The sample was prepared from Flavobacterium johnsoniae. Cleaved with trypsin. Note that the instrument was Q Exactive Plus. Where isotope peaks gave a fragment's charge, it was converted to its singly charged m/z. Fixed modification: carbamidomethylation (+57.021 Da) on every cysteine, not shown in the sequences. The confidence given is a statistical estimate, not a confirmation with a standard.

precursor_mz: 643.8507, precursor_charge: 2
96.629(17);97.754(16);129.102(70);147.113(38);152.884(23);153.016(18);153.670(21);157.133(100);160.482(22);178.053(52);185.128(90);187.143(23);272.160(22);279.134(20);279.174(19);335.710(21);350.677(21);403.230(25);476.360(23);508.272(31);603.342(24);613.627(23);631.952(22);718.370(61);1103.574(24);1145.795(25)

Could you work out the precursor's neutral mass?
A neutral mass of 1285.687 Da follows from (m/z − 1.00728) × 2.

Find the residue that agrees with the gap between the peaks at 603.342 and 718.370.
Gap 115.028: aspartate (D), residue mass 115.027.

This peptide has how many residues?
13 residues long.

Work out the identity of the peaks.
147.113 y1 +K, 403.230 y4 +AGQ, 603.342 y6 +SI, 718.370 y7 +D, 508.272 y10(2+) +PTV, 185.128 b2 +AI, 272.160 b3 +S, 129.102 y1-H2O, 157.133 a2

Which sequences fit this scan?
AISPTVDSIAGQK, 99%

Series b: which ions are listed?
b2 and b3.

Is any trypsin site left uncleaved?
Missed sites: 0.

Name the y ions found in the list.
y1, y4, y6, y7 and y10.